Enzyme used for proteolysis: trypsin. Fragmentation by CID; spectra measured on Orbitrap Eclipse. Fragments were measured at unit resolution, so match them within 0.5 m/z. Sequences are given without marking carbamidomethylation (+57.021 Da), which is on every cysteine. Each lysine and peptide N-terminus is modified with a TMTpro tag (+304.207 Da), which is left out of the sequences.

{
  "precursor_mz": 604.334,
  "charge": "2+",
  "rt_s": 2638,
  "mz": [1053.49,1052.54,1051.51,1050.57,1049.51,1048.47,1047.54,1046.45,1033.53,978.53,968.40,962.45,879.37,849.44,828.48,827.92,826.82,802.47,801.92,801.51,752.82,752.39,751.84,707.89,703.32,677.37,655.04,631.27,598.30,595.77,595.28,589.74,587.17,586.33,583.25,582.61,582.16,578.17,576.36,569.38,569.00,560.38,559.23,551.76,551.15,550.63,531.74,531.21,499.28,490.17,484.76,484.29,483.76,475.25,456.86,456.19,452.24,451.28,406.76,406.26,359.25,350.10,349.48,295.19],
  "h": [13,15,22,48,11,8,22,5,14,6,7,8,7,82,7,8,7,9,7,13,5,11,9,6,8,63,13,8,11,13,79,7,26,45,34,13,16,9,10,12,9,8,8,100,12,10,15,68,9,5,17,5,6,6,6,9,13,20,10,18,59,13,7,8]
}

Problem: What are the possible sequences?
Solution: TVGDGDLAR, confident, 99%

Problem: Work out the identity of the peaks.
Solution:
| m/z | ion |
|---|---|
| 359.25 | y3 |
| 406.26 | b1 |
| 531.21 | y5 |
| 595.28 | precursor-H2O^2+ |
| 677.37 | b4 |
| 703.32 | y7 |
| 849.44 | b6 |
| 962.45 | b7 |
| 1033.53 | b8 |

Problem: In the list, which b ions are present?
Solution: b1, b4, b6, b7 and b8.

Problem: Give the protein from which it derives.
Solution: Probable replication restart protein PriA (priA, A0A291Q3T6), residues 384 to 392.

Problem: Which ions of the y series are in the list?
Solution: y3, y5 and y7.

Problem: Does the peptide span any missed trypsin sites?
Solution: The peptide contains none.